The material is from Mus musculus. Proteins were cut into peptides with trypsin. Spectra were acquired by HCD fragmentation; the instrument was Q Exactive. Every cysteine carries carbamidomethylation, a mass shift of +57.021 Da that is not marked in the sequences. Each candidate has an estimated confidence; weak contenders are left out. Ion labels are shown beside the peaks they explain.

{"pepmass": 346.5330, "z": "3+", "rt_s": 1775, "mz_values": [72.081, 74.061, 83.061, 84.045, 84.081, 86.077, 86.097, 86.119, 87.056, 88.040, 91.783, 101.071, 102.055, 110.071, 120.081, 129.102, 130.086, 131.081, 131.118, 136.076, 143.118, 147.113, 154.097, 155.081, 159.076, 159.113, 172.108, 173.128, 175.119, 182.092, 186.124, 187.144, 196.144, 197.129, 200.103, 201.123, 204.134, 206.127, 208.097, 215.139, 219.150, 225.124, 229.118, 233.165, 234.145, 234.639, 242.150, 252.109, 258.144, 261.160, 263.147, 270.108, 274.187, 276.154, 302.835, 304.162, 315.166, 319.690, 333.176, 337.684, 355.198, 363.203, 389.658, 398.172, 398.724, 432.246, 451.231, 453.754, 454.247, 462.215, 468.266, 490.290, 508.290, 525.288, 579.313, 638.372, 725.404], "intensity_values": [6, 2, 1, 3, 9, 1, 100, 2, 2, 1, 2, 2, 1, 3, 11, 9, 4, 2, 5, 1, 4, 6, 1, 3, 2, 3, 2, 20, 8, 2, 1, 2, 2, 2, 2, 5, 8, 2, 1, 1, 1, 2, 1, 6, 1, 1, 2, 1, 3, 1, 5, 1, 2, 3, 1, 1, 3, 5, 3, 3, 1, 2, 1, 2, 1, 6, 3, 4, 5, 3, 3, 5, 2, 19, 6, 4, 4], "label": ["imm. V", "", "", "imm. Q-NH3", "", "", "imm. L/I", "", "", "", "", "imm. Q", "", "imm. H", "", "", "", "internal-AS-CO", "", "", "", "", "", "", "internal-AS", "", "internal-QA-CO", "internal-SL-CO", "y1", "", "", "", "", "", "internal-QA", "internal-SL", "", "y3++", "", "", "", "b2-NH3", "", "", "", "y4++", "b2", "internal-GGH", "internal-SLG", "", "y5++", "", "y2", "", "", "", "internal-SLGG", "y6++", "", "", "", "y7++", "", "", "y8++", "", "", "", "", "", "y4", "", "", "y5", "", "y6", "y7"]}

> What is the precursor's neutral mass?
1036.577 Da [(m/z − 1.00728) × 3].

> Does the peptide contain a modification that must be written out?
No reportable modification.

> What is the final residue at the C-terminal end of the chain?
Arginine, R.

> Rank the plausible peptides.
1) IQASLGGHVR	99%

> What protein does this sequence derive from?
Long-chain-fatty-acid--CoA ligase 6 (Acsl6, Q91WC3), residues 420 to 429.